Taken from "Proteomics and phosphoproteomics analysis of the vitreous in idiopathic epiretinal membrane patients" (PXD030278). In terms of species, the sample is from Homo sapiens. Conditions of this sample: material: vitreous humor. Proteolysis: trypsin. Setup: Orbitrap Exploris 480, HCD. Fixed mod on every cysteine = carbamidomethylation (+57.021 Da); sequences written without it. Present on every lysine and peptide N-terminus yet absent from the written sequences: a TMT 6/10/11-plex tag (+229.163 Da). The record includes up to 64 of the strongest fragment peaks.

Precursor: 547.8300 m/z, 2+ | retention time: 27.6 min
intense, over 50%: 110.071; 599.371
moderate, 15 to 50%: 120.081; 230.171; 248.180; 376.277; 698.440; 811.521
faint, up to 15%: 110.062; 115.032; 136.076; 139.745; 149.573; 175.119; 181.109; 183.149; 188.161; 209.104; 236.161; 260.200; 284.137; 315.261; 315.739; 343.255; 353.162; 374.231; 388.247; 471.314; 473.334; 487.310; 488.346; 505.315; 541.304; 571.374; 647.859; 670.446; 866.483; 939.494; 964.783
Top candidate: LQQVLHAG (good, 95%)
PTMs: only the fixed ones
Chemical formula: C46[13C]4H84N13[15N]O13
Theoretical neutral mass: 1093.6447 Da
Bonds covered: 5 of 7
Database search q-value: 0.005
Source protein: Alpha-2-antiplasmin (SERPINF2, P08697)
Residues: 132-139
Taxon: Homo sapiens
Cleavage: one end was not made by the enzyme
Residues whose order the peaks leave open: H6-G8
Fragment assignments: 110.071 is imm H | 181.109 is HA-CO internal | 209.104 is HA internal | 230.171 is tag ion | 284.137 is y3 | 315.261 is a1 | 343.255 is b1 | 471.314 is b2 | 571.374 is a3 | 599.371 is b3 | 670.446 is a4 | 698.440 is b4 | 811.521 is b5